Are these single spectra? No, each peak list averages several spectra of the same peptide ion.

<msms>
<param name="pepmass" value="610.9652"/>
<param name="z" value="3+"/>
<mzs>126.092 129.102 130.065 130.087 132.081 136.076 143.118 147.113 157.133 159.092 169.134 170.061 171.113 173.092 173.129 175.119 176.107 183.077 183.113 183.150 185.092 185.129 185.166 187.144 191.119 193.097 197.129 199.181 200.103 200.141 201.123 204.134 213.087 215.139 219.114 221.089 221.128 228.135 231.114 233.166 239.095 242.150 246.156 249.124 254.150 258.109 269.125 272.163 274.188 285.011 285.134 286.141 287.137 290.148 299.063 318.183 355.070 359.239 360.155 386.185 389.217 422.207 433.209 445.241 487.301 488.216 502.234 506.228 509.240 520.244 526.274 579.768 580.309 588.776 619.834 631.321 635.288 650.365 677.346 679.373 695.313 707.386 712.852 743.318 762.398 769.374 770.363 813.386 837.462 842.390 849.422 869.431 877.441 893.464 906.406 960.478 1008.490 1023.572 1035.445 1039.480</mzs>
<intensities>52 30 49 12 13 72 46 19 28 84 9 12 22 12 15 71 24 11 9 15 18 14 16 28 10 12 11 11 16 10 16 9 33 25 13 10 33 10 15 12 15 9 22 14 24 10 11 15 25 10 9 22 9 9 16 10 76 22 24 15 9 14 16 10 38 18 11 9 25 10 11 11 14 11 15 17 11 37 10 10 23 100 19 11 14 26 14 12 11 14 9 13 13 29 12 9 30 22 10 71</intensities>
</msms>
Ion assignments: 175.119 y1 +R; 246.156 y2 +A; 359.239 y3 +L; 487.301 y4 +Q; 650.365 y5 +Y; 707.386 y6 +G; 893.464 y7 +W; 1008.490 y8 +D; 695.313 b6; 258.109 internal-EGA; 136.076 imm. Y; 159.092 imm. W
Best candidate: FT[+42.0106]EGAFKDWGYQLAR
ID confidence: 0.99
Modified residues: acetylation on T2
Calculated mass: 1829.8737 Da
Matched intensity: 26%
Protein match: Isocitrate dehydrogenase [NADP] (icd, P08200)
Taxon: Escherichia coli
Order not fixed by the main ion series: F1-F6

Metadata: Biological source: Escherichia coli. The fragmentation method was HCD.